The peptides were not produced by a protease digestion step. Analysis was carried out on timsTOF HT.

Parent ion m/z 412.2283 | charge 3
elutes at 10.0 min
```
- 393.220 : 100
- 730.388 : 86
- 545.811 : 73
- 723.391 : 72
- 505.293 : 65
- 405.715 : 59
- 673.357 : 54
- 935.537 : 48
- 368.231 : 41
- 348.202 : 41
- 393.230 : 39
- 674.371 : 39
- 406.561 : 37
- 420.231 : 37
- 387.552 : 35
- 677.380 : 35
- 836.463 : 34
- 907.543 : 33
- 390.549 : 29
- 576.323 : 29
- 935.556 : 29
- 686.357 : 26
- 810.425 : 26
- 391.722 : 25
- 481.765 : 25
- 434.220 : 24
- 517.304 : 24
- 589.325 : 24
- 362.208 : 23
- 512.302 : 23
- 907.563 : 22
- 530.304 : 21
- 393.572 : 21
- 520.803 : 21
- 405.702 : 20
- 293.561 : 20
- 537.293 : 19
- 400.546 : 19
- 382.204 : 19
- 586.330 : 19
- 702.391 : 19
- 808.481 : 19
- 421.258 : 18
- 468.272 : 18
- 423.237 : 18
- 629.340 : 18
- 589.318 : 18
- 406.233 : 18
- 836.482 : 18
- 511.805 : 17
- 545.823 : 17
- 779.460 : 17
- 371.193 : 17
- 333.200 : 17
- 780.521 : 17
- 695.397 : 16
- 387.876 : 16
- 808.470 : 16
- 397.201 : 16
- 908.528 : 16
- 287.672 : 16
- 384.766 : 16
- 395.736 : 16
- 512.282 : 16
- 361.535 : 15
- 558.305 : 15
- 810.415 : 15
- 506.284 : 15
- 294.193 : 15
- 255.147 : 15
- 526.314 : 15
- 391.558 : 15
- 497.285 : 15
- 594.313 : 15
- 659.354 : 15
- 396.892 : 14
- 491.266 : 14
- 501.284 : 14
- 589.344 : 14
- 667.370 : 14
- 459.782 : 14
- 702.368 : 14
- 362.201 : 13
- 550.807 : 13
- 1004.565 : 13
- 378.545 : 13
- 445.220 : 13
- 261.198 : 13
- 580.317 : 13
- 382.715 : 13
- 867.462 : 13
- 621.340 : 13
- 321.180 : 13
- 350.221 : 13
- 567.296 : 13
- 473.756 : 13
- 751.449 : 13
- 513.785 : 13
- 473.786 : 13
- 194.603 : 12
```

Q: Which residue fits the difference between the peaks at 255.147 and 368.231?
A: The interval measures 113.084 and matches leucine or isoleucine (L/I), residue mass 113.084.

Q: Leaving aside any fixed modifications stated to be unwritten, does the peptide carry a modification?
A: Nope.

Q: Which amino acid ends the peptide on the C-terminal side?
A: Residue: histidine (H).

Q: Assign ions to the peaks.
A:
255.147 y2
321.180 b7-H2O(2+)
350.221 y3-H2O
368.231 y3
393.220 y11(3+)
395.736 y7(2+)
406.233 parent-H2O(3+)
406.561 parent-NH3(3+)
421.258 int AHLV
423.237 int ITAH
434.220 b9(2+)
445.220 b5
473.786 y8(2+)
481.765 b10-H2O(2+)
505.293 y4
517.304 y9(2+)
537.293 y10-NH3(2+)
545.811 y10(2+)
558.305 b6
576.323 y5
580.317 y11-H2O(2+)
589.325 y11(2+)
659.354 b7
677.380 y6
702.391 a8
730.388 b8
867.462 b9

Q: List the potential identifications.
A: GSGSRITAHLVH
Reliability: 99%